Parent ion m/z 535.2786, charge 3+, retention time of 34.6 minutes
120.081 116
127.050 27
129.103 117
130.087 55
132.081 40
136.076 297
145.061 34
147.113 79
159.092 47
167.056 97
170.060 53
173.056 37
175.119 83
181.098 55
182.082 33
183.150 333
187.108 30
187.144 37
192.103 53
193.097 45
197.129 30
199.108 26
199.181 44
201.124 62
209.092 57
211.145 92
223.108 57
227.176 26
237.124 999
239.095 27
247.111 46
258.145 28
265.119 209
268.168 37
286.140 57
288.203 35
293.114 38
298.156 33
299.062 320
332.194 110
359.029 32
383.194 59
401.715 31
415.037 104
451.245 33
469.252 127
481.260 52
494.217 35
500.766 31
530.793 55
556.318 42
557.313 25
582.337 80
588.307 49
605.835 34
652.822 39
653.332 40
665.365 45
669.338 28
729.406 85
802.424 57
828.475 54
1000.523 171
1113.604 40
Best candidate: TYEPIGDVFLHGQK
Confidence in the match: 0.99
Other possibilities: n/a
Theoretical neutral mass: 1602.8042 Da; Error: +6.1 ppm; Matched intensity: 64%; Order not fixed by the main ion series: T1-Y2, G6-D7, G12-Q13
Assigned peaks: y1 = 147.113 | y3 = 332.194 | y4 = 469.252 | y5 = 582.337 | y6 = 729.406 | y7 = 828.475 | y9 = 1000.523 | y9 2+ = 500.766 | y10 = 1113.604 | y10 2+ = 557.313 | y11 2+ = 605.835 | b2 = 265.119 | y1-H2O = 129.103 | y1-NH3 = 130.087 | y2-NH3 = 258.145 | y4-H2O = 451.245 | b2-H2O = 247.111 | a2 = 237.124 | int(GD-CO) = 145.061 | int(GD) = 173.056 | int(PI-CO) = 183.150 | int(PI) = 211.145 | int(PIG) = 268.168 | int(IGD) = 286.140 | int(YE) = 293.114 | int(PIGD) = 383.194 | imm. F = 120.081 | imm. Y = 136.076

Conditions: Peptides were produced with trypsin as the protease. Instrument of acquisition: Q Exactive HF.